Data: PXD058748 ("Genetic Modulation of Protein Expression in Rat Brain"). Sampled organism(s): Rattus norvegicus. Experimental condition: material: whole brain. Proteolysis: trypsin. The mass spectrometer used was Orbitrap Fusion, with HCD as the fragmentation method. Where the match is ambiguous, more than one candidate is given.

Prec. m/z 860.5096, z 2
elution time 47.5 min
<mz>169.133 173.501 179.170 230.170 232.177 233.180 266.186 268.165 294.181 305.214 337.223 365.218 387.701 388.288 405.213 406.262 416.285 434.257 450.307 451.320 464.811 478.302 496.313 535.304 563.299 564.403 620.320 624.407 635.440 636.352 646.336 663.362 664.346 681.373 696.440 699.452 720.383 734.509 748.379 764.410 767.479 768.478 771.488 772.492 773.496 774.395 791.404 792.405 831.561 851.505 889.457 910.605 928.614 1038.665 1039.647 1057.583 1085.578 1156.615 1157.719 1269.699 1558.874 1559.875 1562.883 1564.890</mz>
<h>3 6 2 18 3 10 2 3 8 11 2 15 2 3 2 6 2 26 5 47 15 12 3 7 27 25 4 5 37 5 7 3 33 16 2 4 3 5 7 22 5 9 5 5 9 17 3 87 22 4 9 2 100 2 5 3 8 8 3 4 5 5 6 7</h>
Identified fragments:
268.165 → int. PVA
294.181 → int. PPV
305.214 → tag ion
365.218 → int. PPVA
406.262 → a1
416.285 → y5 2+
434.257 → b1
451.320 → y1
464.811 → y6 2+
478.302 → int. PPVAL
535.304 → a2
563.299 → b2
564.403 → y2
635.440 → y3
636.352 → a3
646.336 → b3-H2O
664.346 → b3
734.509 → y4
764.410 → a4
774.395 → b4-H2O
792.405 → b4
831.561 → y5
851.505 → precursor-H2O 2+
889.457 → b5
928.614 → y6
1039.647 → y7-NH3
1057.583 → a7
1085.578 → b7
1156.615 → b8
1157.719 → y8
1269.699 → b9
Potential peptides:
#1 [TMTpro]-EETQPPVALK[TMTpro]	firm, 99%
Protein match: SERPINE1 mRNA-binding protein 1 (Serbp1, Q6AXS5)
Residues: 93-102
Taxon: Rattus norvegicus
Neutral mass: 1719.005 Da